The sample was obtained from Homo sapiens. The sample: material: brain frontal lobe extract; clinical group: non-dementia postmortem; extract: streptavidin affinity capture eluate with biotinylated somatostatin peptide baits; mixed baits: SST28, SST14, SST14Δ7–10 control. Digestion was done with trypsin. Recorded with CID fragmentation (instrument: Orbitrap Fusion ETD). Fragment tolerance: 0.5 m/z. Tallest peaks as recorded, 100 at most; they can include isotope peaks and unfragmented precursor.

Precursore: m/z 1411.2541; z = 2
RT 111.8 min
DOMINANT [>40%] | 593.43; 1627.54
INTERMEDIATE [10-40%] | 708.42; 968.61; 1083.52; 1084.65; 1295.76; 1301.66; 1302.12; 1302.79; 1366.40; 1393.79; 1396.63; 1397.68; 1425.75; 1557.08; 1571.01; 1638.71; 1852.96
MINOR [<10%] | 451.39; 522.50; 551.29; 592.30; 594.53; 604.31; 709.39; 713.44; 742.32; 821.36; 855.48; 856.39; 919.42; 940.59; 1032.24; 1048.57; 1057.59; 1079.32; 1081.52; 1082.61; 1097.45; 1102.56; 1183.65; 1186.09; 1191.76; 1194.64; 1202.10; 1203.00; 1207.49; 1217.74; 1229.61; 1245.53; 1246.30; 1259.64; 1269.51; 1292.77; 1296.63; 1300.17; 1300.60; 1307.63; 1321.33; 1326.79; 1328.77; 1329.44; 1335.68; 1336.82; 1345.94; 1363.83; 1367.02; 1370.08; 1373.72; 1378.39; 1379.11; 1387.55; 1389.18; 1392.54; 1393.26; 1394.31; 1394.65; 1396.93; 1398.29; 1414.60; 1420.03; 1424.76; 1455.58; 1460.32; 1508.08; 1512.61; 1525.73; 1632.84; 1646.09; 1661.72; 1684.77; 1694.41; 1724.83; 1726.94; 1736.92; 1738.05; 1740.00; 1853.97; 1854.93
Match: [iTRAQ8plex]-LGEHNIDVLEGNEQFIN[Deamidated]AAK[iTRAQ8plex] as its M+1 isotope
Est. probability: 85%
Not ruled out: [iTRAQ8plex]-LGEHN[Deamidated]IDVLEGNEQFIN[Deamidated]AAK[iTRAQ8plex] (5%)
Calculated monoisotopic mass: 2819.4915 Da | Explained intensity: 32% | Precursor neutral mass: 2820.494 Da (M+1 peak) | Order not shown by the fragments: G2-E3, H4-N5, I6-D7, G11-E13, Q14-I16
Peaks accounted for for the first candidate: 451.39: y1, 522.50: y2, 593.43: y3, 708.42: y4, 1396.63: y10, 1525.73: y11, 1638.71: y12, 1202.10: y19++, 604.31: b3, 855.48: b5, 1083.52: b7, 1295.76: b9, 1424.76: b10, 1724.83: b13, 713.44: a4, 940.59: a6, 968.61: y6 or b6, 1852.96: y14 or b14, 594.53: y3 13C, 709.39: y4 13C, 856.39: b5 13C, 1084.65: b7 13C, 1296.63: b9 13C